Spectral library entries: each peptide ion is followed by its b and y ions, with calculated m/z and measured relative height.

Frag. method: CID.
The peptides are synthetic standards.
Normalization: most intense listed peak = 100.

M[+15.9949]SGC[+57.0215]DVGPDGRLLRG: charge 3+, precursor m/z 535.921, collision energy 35
MZ 470.770 INT 100 y9^2+ / MZ 686.344 INT 88 y13^2+ / MZ 336.219 INT 53 y6^2+ / MZ 520.304 INT 45 y10^2+ / MZ 729.860 INT 37 y14^2+
MZ 577.817 INT 34 y11^2+ / MZ 657.833 INT 30 y12^2+ / MZ 442.259 INT 23 y8^2+ / MZ 687.811 INT 18 b13^2+ / MZ 458.309 INT 13 y4
MZ 567.154 INT 7 b5 / MZ 235.075 INT 7 b2 / MZ 883.511 INT 4 y8 / MZ 666.222 INT 4 b6 / MZ 935.323 INT 4 b9
MZ 723.244 INT 3 b7 / MZ 452.127 INT 3 b4 / MZ 614.410 INT 2 y5 / MZ 393.733 INT 2 y7^2+ / MZ 671.431 INT 2 y6
MZ 292.096 INT 2 b3 / MZ 765.861 INT 2 b14^2+ / MZ 173.116 INT 2 y3^2+ / MZ 307.708 INT 2 y5^2+ / MZ 631.269 INT 2 b12^2+
MZ 345.224 INT 1 y3 / MZ 232.140 INT 1 y2 / MZ 940.532 INT 1 y9 / MZ 786.458 INT 1 y7 / MZ 820.296 INT 1 b8
MZ 1154.628 INT 1 y11

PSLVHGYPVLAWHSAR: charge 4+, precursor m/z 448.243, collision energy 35
MZ 518.788 INT 100 y9^2+ / MZ 364.185 INT 89 y6^2+ / MZ 564.970 INT 87 y15^3+ / MZ 346.194 INT 44 y9^3+ / MZ 470.247 INT 39 y4
MZ 470.262 INT 39 y8^2+ / MZ 377.698 INT 35 b7^2+ / MZ 333.188 INT 35 y3 / MZ 535.960 INT 29 y14^3+ / MZ 267.655 INT 27 b5^2+
MZ 420.727 INT 24 y7^2+ / MZ 628.830 INT 23 y11^2+ / MZ 296.166 INT 23 b6^2+ / MZ 465.242 INT 22 y12^3+ / MZ 532.300 INT 19 b10^2+
MZ 656.326 INT 17 y5 / MZ 235.627 INT 15 y4^2+ / MZ 475.758 INT 14 b9^2+ / MZ 328.667 INT 13 y5^2+ / MZ 486.594 INT 13 b13^3+
MZ 591.325 INT 12 b6 / MZ 754.388 INT 11 b7 / MZ 727.363 INT 11 y6 / MZ 498.265 INT 9 y13^3+ / MZ 600.320 INT 9 y10^2+
MZ 840.448 INT 8 y7 / MZ 426.224 INT 8 b8^2+ / MZ 397.245 INT 8 b4 / MZ 697.360 INT 8 y12^2+ / MZ 534.303 INT 5 b5
MZ 950.509 INT 5 b9 / MZ 185.092 INT 4 b2 / MZ 419.556 INT 3 y11^3+ / MZ 246.156 INT 3 y2 / MZ 515.605 INT 3 b14^3+
MZ 298.176 INT 3 b3 / MZ 175.119 INT 3 y1 / MZ 1134.631 INT 3 b11 / MZ 400.549 INT 3 y10^3+ / MZ 539.284 INT 2 b15^3+
MZ 167.098 INT 1 y3^2+ / MZ 660.859 INT 1 b12^2+ / MZ 280.821 INT 1 y7^3+ / MZ 1063.594 INT 1 b10 / MZ 729.388 INT 1 b13^2+
MZ 243.126 INT 1 y6^3+ / MZ 939.516 INT 1 y8 / MZ 746.894 INT 1 y13^2+ / MZ 1036.569 INT 1 y9 / MZ 219.447 INT 1 y5^3+
MZ 808.423 INT 1 b15^2+ / MZ 313.843 INT 1 y8^3+ / MZ 1256.653 INT 1 y11 / MZ 1199.632 INT 1 y10 / MZ 851.441 INT 1 b8

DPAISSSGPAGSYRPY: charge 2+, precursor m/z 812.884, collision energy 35
MZ 1228.559 INT 100 y12 / MZ 967.463 INT 68 y9 / MZ 910.442 INT 56 y8 / MZ 1346.634 INT 54 b14 / MZ 742.352 INT 41 y6
MZ 1054.495 INT 35 y10 / MZ 1141.527 INT 33 y11 / MZ 284.124 INT 33 b3 / MZ 397.208 INT 30 b4 / MZ 279.134 INT 28 y2
MZ 883.416 INT 25 b10 / MZ 598.298 INT 22 y4 / MZ 435.235 INT 22 y3 / MZ 715.326 INT 22 b8 / MZ 484.235 INT 20 y9^2+
MZ 484.240 INT 20 b5 / MZ 685.330 INT 17 y5 / MZ 658.304 INT 16 b7 / MZ 673.820 INT 14 b14^2+ / MZ 1190.532 INT 13 b13
MZ 755.370 INT 11 y15^2+ / MZ 722.347 INT 11 b15^2+ / MZ 1027.469 INT 11 b12 / MZ 671.325 INT 10 y13^2+ / MZ 940.437 INT 10 b11
MZ 571.267 INT 8 y11^2+ / MZ 571.272 INT 8 b6 / MZ 1341.643 INT 7 y13 / MZ 706.844 INT 3 y14^2+ / MZ 614.783 INT 3 y12^2+
MZ 1412.680 INT 2 y14 / MZ 455.725 INT 1 y8^2+ / MZ 1443.686 INT 1 b15 / MZ 813.389 INT 1 y7

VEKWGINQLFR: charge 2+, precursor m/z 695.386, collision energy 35
MZ 581.330 INT 100 y9^2+ / MZ 1033.558 INT 97 y8 / MZ 847.478 INT 94 y7 / MZ 677.373 INT 40 y5 / MZ 543.293 INT 39 b4
MZ 645.851 INT 15 y10^2+ / MZ 790.457 INT 11 y6 / MZ 713.398 INT 11 b6 / MZ 357.203 INT 10 b6^2+ / MZ 357.213 INT 10 b3
MZ 563.330 INT 8 y4 / MZ 1161.653 INT 7 y9 / MZ 322.187 INT 7 y2 / MZ 435.271 INT 5 y3 / MZ 1215.652 INT 5 b10
MZ 600.314 INT 5 b5 / MZ 1068.584 INT 4 b9 / MZ 955.500 INT 3 b8 / MZ 827.441 INT 3 b7 / MZ 229.118 INT 2 b2
MZ 517.283 INT 2 y8^2+ / MZ 339.190 INT 1 y5^2+ / MZ 414.224 INT 1 b7^2+ / MZ 1290.695 INT 1 y10

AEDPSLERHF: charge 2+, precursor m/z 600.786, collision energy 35
MZ 443.233 INT 100 y7^2+ / MZ 500.746 INT 28 y8^2+ / MZ 885.458 INT 12 y7 / MZ 518.246 INT 12 b9^2+ / MZ 459.246 INT 7 y3
MZ 588.289 INT 5 y4 / MZ 316.114 INT 5 b3 / MZ 500.199 INT 5 b5 / MZ 701.373 INT 5 y5 / MZ 788.405 INT 4 y6
MZ 742.325 INT 3 b7 / MZ 1000.485 INT 3 y8 / MZ 898.427 INT 3 b8 / MZ 201.087 INT 2 b2 / MZ 394.706 INT 2 y6^2+
MZ 303.145 INT 2 y2 / MZ 565.267 INT 2 y9^2+ / MZ 613.283 INT 1 b6 / MZ 1035.485 INT 1 b9 / MZ 351.190 INT 1 y5^2+
MZ 413.167 INT 1 b4 / MZ 449.717 INT 1 b8^2+